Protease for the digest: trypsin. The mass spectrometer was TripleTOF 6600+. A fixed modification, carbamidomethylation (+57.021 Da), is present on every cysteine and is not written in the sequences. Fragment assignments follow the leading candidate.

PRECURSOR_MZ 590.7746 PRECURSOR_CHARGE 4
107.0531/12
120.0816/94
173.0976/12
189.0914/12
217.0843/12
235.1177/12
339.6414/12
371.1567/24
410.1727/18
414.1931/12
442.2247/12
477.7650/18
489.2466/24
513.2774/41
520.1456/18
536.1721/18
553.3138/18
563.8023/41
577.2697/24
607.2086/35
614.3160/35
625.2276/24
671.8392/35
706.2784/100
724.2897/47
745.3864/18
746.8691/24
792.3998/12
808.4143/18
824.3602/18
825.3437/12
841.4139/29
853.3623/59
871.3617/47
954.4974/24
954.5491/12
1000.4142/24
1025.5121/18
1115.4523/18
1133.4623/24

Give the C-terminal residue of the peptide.
Arginine, written R.

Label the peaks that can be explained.
y4 553.3138 | y7 841.4139 | y8 954.4974 | y8^2+ 477.7650 | y9^2+ 513.2774 | y10^2+ 563.8023 | y11^2+ 614.3160 | y12^2+ 671.8392 | y13^2+ 745.3864 | b6 625.2276 | b7 724.2897 | b8 871.3617 | b10 1133.4623 | b5-H2O 536.1721 | b6-H2O 607.2086 | b7-H2O 706.2784 | b8-H2O 853.3623 | b9-H2O 1000.4142 | b10-H2O 1115.4523 | DT internal 217.0843 | FFD internal 410.1727 | imm. F 120.0816

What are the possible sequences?
EGDDHAVFFDTTALSNSSYKR - near certain